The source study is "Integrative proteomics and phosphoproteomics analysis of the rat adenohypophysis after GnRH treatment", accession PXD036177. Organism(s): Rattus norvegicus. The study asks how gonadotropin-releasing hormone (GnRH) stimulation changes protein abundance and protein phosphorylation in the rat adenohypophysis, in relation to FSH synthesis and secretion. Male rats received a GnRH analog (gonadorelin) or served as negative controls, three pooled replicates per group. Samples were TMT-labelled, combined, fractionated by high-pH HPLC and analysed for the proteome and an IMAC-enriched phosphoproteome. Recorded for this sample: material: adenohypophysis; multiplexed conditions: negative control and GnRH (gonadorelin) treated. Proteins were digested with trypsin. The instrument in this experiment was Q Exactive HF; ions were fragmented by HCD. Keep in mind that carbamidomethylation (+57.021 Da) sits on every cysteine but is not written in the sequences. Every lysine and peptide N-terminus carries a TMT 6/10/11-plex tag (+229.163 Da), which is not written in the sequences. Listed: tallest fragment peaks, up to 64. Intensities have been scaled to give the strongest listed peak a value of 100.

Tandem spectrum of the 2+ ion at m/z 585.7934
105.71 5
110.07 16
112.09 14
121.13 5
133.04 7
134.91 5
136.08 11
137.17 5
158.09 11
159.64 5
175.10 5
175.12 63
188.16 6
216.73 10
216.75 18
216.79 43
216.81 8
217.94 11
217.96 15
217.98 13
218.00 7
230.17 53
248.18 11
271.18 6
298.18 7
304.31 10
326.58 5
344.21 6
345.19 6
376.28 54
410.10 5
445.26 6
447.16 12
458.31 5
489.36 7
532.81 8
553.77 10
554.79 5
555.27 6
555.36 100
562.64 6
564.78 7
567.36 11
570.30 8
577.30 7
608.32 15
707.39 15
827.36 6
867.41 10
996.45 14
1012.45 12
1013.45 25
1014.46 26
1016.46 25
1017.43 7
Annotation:
175.12  y1 +R
827.36  y6
344.21  b1 +N
445.26  b2 +T
608.32  b3 +Y
707.39  b4 +V
867.41  b5 +C
996.45  b6 +E
158.09  y1-NH3
447.16  y3-NH3
112.09  imm R-NH3
133.04  imm C(cam)
136.08  imm Y
230.17  cleaved tag
Best match: NTYVCER
Confidence in the match: fairly confident, 95%
Formula: C46[13C]4H80N13[15N]O16S
Theoretical neutral mass: 1169.5702 Da
Cleavages seen: 6 of 6
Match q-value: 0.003
Protein's organism: Rattus norvegicus
Measured neutral mass: 1169.572 Da